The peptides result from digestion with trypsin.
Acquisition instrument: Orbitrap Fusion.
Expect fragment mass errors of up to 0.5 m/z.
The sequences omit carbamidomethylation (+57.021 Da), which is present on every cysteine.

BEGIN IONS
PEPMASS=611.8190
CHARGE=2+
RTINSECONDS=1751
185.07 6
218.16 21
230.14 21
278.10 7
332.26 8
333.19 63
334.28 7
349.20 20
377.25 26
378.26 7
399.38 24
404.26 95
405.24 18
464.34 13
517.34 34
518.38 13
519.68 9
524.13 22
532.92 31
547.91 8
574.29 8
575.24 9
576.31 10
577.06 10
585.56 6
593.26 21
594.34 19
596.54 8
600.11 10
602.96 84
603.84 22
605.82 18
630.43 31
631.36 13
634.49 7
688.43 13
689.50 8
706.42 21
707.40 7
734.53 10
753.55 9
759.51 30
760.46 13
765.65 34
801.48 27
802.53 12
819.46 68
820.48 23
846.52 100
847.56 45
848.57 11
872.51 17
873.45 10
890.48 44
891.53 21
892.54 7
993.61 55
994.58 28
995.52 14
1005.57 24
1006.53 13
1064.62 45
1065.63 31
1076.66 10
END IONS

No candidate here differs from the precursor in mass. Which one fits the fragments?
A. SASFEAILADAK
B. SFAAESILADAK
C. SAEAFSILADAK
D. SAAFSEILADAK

(D)

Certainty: 99%
Explained peaks:
y2 +AK 218.16
y3 +D 333.19
y4 +A 404.26
y5 +L 517.34
y6 +I 630.43
y7 +E 759.51
y8 +S 846.52
y9 +F 993.61
y10 +A 1064.62
y10^2 532.92
b3 +SAA 230.14
b4 +F 377.25
b5 +S 464.34
b6 +E 593.26
b7 +I 706.42
b8 +L 819.46
b9 +A 890.48
b10 +D 1005.57
b11 +A 1076.66
b6-H2O 575.24
b7-H2O 688.43
b8-H2O 801.48
b9-H2O 872.51
a4 349.20
prec-H2O^2 602.96
b4 M+1 378.26
y4 M+1 405.24
y5 M+1 518.38
y6 M+1 631.36
b7-H2O M+1 689.50
b7 M+1 707.40
y7 M+1 760.46
b8-H2O M+1 802.53
b8 M+1 820.48
y8 M+1 847.56
b9-H2O M+1 873.45
b9 M+1 891.53
y9 M+1 994.58
b10 M+1 1006.53
y10 M+1 1065.63